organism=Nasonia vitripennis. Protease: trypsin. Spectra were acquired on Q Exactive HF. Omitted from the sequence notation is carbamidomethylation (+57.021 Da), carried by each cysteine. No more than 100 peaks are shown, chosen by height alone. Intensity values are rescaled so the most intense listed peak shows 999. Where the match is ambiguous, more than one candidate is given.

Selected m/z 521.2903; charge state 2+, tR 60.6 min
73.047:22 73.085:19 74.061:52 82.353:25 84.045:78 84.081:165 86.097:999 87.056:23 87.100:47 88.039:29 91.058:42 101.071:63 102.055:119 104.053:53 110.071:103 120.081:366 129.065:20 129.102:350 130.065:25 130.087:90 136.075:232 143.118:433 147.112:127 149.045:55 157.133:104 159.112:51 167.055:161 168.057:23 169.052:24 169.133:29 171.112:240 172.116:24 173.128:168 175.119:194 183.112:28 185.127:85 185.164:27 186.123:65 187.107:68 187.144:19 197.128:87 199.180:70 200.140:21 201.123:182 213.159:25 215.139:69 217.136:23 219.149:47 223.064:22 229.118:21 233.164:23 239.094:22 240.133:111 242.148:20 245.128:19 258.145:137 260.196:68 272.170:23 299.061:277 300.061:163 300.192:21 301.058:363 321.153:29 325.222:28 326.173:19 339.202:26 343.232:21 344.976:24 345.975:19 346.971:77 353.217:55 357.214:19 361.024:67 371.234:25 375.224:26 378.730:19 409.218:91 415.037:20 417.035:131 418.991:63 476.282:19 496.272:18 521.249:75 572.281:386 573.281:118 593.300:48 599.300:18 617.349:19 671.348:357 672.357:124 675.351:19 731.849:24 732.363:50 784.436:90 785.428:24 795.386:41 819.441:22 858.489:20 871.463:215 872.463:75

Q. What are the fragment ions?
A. 175.119 is y1 +R | 409.218 is y3 +AY | 572.281 is y4 +Y | 671.348 is y5 +V | 784.436 is y6 +L | 871.463 is y7 +S | 171.112 is b2 +GL | 258.145 is b3 +S | 371.234 is b4 +L | 321.153 is y2-NH3 | 240.133 is b3-H2O | 353.217 is b4-H2O | 143.118 is a2 | 343.232 is a4 | 173.128 is int LS-CO | 183.112 is int LS-H2O | 185.164 is int LV-CO | 201.123 is int LS | 213.159 is int LV | 300.192 is int SLV | 86.097 is immonium L/I | 136.075 is immonium Y | 87.100 is immonium L/I iso1 | 172.116 is b2 iso1 | 573.281 is y4 iso1 | 672.357 is y5 iso1 | 872.463 is y7 iso1

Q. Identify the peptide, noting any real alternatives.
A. GLSLVYAYR (prob. 99%)

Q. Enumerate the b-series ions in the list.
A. b2, b3 and b4.

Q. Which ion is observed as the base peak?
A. The m/z 86.097 peak is immonium L/I, meaning the immonium ion of leucine or isoleucine.

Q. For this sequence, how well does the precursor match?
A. By calculation the m/z is 521.2900, which means an error of +0.5 ppm.